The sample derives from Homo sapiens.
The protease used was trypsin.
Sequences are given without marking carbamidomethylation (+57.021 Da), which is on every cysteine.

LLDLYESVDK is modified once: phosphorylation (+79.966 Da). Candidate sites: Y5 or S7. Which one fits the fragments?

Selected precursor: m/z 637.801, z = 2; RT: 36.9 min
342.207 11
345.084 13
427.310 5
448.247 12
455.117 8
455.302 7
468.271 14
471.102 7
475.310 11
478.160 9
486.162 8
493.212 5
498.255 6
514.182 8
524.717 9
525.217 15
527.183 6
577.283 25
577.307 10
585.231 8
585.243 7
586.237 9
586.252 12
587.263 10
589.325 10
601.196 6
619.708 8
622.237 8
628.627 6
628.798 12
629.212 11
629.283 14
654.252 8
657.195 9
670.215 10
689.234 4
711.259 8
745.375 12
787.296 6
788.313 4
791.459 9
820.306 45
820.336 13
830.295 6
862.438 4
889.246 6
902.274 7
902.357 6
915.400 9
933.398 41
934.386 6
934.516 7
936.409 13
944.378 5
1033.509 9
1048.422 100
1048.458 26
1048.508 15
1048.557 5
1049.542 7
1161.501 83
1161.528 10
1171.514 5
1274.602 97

Putting the modification on Y5 matches y4 at 448.247 and y5 at 577.283; putting it on S7 does not. Assigned site Y5: LLDLY[Phospho]ESVDK.

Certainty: 0.99
Peak assignments:
* 448.25 = y4
* 577.28 = y5
* 820.31 = y6
* 933.40 = y7
* 1048.42 = y8
* 524.72 = y8++
* 1161.50 = y9
* 342.21 = b3
* 915.40 = y7-H2O
* 628.80 = precursor-H2O++
* 629.28 = precursor-NH3++
* 1274.60 = precursor
* 486.16 = int. LY[Phospho]E
* 585.23 = int. LDLY[Phospho]
* 601.20 = int. DLY[Phospho]E